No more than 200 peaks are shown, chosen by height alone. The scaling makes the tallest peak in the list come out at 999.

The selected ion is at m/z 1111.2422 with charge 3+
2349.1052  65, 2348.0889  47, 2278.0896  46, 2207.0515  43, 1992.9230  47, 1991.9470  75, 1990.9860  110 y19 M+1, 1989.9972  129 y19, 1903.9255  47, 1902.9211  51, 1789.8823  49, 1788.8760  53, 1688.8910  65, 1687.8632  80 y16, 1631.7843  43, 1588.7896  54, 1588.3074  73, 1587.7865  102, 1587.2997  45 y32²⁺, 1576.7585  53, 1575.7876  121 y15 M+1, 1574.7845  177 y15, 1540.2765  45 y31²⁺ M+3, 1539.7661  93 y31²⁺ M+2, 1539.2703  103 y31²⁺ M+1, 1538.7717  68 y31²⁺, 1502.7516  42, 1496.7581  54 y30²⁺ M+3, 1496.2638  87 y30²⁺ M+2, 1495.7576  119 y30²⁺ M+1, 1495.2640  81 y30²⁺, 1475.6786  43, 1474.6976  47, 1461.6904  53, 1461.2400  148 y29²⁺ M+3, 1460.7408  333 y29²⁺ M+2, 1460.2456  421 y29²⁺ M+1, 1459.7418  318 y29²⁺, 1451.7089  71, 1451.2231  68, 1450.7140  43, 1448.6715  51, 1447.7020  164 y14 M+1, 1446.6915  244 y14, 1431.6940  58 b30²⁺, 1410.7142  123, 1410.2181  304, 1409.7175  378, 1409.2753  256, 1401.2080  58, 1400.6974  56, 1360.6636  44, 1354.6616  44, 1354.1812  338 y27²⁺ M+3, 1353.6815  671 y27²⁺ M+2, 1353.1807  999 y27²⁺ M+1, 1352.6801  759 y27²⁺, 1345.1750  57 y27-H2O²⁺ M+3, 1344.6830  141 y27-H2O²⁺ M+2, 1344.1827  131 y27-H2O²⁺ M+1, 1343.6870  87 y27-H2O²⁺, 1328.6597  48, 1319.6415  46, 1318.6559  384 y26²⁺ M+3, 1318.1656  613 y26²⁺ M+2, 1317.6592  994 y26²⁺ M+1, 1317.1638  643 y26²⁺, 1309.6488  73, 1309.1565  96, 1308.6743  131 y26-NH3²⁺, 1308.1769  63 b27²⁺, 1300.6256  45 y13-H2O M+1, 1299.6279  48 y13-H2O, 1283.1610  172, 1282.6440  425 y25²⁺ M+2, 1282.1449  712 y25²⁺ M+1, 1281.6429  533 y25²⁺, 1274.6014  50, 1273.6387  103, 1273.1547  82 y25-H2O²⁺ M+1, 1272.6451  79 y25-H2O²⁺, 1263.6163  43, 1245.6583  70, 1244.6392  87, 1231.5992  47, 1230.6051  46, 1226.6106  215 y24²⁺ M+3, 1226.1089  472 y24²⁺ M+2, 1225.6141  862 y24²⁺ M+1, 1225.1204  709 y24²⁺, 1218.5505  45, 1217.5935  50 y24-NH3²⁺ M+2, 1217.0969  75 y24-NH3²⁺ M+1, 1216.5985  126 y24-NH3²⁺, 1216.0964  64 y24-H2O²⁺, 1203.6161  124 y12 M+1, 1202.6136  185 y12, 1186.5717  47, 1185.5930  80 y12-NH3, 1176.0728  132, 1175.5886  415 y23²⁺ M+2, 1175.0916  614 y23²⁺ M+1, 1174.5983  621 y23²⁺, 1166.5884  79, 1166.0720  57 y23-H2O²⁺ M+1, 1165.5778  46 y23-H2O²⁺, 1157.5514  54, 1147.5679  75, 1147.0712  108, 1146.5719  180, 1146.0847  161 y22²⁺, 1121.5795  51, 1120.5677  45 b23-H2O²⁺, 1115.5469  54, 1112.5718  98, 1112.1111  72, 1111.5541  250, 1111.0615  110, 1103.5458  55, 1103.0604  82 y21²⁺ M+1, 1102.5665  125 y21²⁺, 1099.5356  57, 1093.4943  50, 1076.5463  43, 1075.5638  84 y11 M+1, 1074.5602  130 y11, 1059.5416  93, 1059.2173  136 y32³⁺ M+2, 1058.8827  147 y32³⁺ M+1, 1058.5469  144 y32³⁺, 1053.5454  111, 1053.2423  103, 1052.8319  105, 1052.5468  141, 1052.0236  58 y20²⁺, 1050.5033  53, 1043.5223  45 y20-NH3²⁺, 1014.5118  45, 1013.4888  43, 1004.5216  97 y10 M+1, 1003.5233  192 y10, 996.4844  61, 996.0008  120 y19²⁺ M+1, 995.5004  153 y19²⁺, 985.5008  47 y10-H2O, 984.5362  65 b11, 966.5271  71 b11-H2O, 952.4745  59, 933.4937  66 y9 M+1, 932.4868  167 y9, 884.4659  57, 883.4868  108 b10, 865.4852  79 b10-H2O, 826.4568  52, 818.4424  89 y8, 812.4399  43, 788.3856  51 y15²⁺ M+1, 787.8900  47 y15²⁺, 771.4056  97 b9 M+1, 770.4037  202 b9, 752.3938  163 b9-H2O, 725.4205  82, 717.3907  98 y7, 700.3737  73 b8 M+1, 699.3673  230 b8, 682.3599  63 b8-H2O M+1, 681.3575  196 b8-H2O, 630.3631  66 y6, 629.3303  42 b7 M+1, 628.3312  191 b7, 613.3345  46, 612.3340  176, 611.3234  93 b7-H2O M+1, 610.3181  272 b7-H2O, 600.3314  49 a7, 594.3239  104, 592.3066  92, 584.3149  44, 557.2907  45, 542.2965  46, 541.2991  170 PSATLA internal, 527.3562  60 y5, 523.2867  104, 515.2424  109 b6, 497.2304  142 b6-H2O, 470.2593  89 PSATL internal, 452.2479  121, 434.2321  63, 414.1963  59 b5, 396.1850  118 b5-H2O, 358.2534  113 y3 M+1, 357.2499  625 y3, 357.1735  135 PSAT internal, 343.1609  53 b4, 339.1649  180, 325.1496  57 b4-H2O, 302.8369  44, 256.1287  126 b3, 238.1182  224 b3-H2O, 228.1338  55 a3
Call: ASPSATLAALTGSTISNTLKEDQAANTSCGLPLK (prob. 0.99)
PTMs: none
Elemental formula: C140H239N39O52S
Calculated monoisotopic mass: 3330.6977 Da
Mass error: +2.1 ppm
Intensity explained: 76%
Cleavages seen: 27 of 33
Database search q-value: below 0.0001
Source protein: HECT domain E3 ubiquitin protein ligase 4 (Hectd4, E9Q2E4)
Position in protein: 489-522
Order not shown by the fragments: A1-S2, S16-T18, E21-D22, P32-K34

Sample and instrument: Sample organism: Mus musculus. Sample conditions: strain: NRAS-mutated mouse melanoma cells; material: cultured melanoma cells; medium: HAM F-12 with 10% fetal bovine serum; extract: anti-ARAF immunoprecipitation, on-bead tryptic digest. Digestion of the proteins employed trypsin. These are HCD spectra acquired on Q Exactive HF-X.